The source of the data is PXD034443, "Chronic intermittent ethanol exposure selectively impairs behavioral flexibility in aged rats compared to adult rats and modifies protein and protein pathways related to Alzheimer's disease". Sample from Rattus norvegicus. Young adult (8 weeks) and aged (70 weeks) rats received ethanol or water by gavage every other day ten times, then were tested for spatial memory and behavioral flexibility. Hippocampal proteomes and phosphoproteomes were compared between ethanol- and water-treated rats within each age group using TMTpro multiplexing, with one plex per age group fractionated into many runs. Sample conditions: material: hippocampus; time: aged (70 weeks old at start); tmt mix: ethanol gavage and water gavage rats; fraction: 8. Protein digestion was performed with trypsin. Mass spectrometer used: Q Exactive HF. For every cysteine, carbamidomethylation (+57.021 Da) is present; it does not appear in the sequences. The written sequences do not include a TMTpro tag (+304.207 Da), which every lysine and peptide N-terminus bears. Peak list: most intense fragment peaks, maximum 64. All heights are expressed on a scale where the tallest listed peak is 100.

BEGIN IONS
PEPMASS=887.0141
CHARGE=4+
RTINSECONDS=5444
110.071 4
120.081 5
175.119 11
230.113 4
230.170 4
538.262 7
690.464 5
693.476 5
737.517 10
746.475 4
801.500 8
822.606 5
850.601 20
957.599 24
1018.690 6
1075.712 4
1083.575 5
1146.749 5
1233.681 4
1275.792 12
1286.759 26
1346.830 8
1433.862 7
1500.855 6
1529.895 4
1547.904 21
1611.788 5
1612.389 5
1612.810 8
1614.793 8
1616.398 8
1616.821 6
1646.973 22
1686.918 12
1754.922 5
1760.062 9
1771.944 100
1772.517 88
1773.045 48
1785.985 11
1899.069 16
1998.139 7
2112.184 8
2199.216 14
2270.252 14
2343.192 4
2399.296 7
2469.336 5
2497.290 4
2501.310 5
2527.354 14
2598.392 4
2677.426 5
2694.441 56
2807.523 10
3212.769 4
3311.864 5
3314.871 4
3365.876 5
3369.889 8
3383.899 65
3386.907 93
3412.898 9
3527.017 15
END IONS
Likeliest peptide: KIPAGAEASNVLVGEVDTLDRPIVAFVR
Reliability: 0.99
Other contenders: none in contention
Modified residues: only the fixed ones | Elemental formula: C147[13C]14H268N38[15N]4O46 | Intensity explained: 35% | Backbone bonds with an ion: 18 of 27 | Order taken from the database: G14-E15, V16-D17, T18-D20, P22-V27
Peak annotations:
m/z 120.081: imm. F
m/z 175.119: y1
m/z 737.517: b1
m/z 801.500: y7
m/z 822.606: a2
m/z 850.601: b2
m/z 957.599: y8
m/z 1018.690: b4
m/z 1075.712: b5
m/z 1146.749: b6
m/z 1275.792: b7
m/z 1286.759: y11
m/z 1346.830: b8
m/z 1433.862: b9
m/z 1500.855: y13
m/z 1529.895: b10-H2O
m/z 1547.904: b10
m/z 1646.973: b11
m/z 1686.918: y15
m/z 1760.062: b12
m/z 1785.985: y16
m/z 1899.069: y17
m/z 1998.139: y18
m/z 2112.184: y19
m/z 2199.216: y20
m/z 2270.252: y21
m/z 2399.296: y22
m/z 2527.354: y24
m/z 2598.392: y25
m/z 2677.426: y26-H2O